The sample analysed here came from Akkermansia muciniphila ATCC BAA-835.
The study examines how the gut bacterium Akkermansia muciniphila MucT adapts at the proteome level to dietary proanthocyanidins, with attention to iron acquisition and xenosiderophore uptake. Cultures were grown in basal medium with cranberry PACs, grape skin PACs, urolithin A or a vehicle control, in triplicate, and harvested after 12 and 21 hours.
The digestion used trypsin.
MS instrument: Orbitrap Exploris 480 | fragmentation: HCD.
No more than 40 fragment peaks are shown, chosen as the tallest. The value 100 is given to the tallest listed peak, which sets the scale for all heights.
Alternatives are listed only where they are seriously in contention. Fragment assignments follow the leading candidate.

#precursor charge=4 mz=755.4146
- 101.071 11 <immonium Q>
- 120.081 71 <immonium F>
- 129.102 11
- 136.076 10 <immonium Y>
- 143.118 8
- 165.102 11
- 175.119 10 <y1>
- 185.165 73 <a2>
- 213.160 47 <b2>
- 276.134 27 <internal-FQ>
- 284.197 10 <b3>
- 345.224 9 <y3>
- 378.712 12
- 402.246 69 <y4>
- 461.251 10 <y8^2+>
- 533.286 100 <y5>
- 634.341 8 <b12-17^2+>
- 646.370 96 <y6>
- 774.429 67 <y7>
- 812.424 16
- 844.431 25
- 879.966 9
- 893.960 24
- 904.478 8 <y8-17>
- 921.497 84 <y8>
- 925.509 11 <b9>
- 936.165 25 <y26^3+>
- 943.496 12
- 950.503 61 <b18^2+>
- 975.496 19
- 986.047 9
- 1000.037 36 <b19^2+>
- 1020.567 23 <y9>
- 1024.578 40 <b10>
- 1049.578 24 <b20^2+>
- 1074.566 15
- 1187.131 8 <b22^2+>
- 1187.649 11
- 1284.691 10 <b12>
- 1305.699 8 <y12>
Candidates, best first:
- LVAEGVEARVPYKGMLADVVFQLMGGLR, very strong
Elemental formula: C136H224N36O37S2
Calculated mass: 3017.6195 Da
Error: +3.3 ppm
Matched intensity: 84%
Backbone bonds with an ion: 15 of 27
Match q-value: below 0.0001
Neutral mass: 3017.629 Da
Order not fixed by the main ion series: L1-V2, E4-R9, P11-Y12, K13-L16, A17-D18, G26-L27